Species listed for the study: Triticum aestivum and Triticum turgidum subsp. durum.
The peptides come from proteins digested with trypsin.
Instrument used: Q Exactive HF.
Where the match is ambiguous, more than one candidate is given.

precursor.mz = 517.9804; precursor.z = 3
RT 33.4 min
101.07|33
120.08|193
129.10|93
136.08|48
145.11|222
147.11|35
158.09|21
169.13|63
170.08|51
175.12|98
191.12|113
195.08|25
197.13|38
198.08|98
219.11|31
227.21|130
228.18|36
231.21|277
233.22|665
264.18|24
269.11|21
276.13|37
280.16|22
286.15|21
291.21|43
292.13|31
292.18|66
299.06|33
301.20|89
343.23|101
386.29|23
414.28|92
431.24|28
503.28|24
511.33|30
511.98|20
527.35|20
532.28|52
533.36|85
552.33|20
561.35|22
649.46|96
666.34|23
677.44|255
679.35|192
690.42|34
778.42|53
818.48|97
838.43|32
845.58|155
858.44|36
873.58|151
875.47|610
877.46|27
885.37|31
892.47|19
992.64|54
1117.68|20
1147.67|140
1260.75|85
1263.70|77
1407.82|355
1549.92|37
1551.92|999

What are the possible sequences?
[iTRAQ4plex]-FLK[iTRAQ4plex]PVFTQQR
Confidence: near certain
Other possibilities: -

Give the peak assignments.
y1 175.12; y3 431.24; y4 532.28; y5 679.35; y6 778.42; y7 875.47; y8 1147.67; y9 1260.75; b1 292.18; b5 873.58; b7 2+ 561.35; y1-NH3 158.09; y2-NH3 286.15; y7-NH3 858.44; a1 264.18; a3 649.46; a5 845.58; precursor-H2O 3+ 511.98; precursor 1551.92; immonium Q 101.07; immonium F 120.08; tag ion 145.11

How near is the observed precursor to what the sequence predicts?
By calculation the m/z is 517.9798, which means an error of +1.1 ppm.

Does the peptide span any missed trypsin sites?
None were missed.

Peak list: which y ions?
y1, y3, y4, y5, y6, y7, y8 and y9.